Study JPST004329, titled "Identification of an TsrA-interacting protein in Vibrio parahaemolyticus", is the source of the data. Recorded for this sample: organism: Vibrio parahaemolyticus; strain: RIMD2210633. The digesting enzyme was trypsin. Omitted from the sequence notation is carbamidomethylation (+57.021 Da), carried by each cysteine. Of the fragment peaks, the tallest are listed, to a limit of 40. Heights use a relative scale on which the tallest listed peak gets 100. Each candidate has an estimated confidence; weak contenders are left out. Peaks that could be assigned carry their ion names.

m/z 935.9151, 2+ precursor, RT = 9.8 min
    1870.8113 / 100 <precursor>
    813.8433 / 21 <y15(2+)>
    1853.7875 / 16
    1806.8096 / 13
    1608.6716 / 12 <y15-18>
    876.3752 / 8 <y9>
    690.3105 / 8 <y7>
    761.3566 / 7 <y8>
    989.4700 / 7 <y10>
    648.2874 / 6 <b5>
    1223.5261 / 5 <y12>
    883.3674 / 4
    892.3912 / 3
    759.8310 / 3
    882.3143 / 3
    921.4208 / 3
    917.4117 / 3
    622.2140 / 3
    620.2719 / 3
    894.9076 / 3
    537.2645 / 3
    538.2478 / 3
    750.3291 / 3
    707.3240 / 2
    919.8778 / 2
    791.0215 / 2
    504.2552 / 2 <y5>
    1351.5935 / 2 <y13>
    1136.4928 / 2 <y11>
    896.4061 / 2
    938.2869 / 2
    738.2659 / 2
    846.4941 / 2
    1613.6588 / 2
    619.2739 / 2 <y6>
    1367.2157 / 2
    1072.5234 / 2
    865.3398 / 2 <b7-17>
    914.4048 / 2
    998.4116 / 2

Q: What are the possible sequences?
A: MIQM(ox)QSM(ox)LDAADNSGAR, probability 98%

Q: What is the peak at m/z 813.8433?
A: You are looking at y15(2+) at m/z 813.8433, which corresponds to the last 15 residues (QMQSMLDAADNSGAR), charge 2+.

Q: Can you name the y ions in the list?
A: y5, y6, y7, y8, y9, y10, y11, y12, y13 and y15.

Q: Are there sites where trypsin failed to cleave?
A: Missed cleavages: none.

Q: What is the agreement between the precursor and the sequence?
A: Compared with the calculated m/z (935.9082), the error amounts to +7.3 ppm.